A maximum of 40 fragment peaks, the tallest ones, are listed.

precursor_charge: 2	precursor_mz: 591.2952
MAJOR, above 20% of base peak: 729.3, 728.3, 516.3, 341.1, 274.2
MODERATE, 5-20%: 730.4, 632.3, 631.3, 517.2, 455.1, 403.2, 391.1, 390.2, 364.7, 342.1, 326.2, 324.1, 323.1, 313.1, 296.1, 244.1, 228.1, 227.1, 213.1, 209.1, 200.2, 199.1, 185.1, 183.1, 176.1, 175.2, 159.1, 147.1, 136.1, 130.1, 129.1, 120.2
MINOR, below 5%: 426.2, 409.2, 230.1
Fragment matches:
y6: 728.3
b3: 341.1
y4: 516.3
y6 M+1: 729.3
y2: 274.2
b2: 227.1
y5: 631.3
y1: 175.2
y4 M+1: 517.2
y6++: 364.7
y3: 403.2
a3: 313.1
b3-H2O: 323.1
a2: 199.1
y5 M+1: 632.3
b2-H2O: 209.1
a4: 426.2
Proposed peptide: (-17.03)-QDNLPDIEVR
Conf.: 0.99
Calculated monoisotopic mass: 1180.5724 Da | Error: +2.9 ppm | Cleavages seen: 8 of 9 | Protein match: Keratin-like protein KRT222 (Krt222, Q8CCX5) | Species: Mus musculus

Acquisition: This one is from Mus musculus. Tandem mass spectra were obtained on Orbitrap Fusion Lumos. Low-resolution MS/MS; allow 0.5 m/z on fragment masses.